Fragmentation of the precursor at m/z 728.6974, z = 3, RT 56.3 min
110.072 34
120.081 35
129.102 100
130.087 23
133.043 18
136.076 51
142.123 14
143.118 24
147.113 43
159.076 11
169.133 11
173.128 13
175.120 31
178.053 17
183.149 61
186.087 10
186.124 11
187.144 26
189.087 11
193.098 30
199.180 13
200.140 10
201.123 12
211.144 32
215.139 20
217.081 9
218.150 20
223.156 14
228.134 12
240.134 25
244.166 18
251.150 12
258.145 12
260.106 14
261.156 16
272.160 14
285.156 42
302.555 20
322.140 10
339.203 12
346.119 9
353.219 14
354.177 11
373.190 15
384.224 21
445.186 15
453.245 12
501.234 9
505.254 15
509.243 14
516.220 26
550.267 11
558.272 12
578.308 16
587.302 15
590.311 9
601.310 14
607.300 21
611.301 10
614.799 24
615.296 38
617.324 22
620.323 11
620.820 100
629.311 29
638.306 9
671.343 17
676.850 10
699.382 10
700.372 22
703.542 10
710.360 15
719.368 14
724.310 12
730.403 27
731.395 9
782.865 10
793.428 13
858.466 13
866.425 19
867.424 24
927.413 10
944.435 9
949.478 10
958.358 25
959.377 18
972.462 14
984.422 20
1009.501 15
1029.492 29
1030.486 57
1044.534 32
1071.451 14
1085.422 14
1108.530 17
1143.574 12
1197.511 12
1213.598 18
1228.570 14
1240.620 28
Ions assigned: 147.113 (y1), 261.156 (y2), 617.324 (y5), 730.403 (y6), 858.466 (y7), 1044.534 (y9), 129.102 (b2^2), 793.428 (b7), 1009.501 (b9), 505.254 (b9^2), 130.087 (y1-17), 110.072 (Imm-H)
Best hit: KKHNDAVSEMGEQIDQLNK - high
Molecular formula: C90H150N28O33S | Monoisotopic mass: 2183.0641 Da | Bond coverage: 9 of 18 | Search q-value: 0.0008 | Protein: Myosin heavy chain, muscle (GEV33_005107, A0A8J6HQ90) | Location: 1596-1614 | Protein's organism: Tenebrio molitor

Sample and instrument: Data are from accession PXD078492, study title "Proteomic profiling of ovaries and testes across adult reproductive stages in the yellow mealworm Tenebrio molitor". The sample material stems from Tenebrio molitor. The peptides result from digestion with trypsin. How were the spectra acquired? On Q Exactive HF, using HCD.